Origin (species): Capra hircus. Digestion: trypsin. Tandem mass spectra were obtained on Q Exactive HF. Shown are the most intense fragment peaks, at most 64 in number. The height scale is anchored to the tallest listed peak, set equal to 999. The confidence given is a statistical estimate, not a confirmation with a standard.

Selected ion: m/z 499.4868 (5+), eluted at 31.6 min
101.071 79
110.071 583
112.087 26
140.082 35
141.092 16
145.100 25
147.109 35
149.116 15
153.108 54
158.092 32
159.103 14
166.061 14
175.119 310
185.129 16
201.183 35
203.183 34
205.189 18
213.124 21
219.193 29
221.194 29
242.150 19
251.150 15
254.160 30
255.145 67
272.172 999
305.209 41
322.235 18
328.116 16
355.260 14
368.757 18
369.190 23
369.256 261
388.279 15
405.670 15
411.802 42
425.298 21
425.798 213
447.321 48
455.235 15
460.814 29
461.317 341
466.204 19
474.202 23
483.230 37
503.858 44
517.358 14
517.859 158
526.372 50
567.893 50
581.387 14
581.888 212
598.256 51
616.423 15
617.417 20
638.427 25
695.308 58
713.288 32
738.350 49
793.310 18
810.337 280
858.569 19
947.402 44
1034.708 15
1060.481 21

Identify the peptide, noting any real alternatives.
(itraq8)-K(itraq8)LALQLHPDRNPDDPR (prob. 0.99)

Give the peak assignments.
[(272.172, "y2"), (110.071, "immonium H"), (461.317, "b3²⁺"), (175.119, "y1"), (369.256, "b1²⁺"), (425.798, "b2²⁺"), (581.888, "b5²⁺"), (517.859, "b4²⁺"), (101.071, "immonium Q"), (255.145, "y2-NH3"), (695.308, "y6-H2O"), (305.209, "tag ion"), (483.230, "internal PDRN"), (158.092, "y1-NH3"), (254.160, "y2-H2O"), (112.087, "immonium R-NH3"), (638.427, "b6²⁺"), (369.190, "y3-H2O"), (242.150, "internal LQ"), (185.129, "internal LA"), (251.150, "internal LH"), (1034.708, "b4")]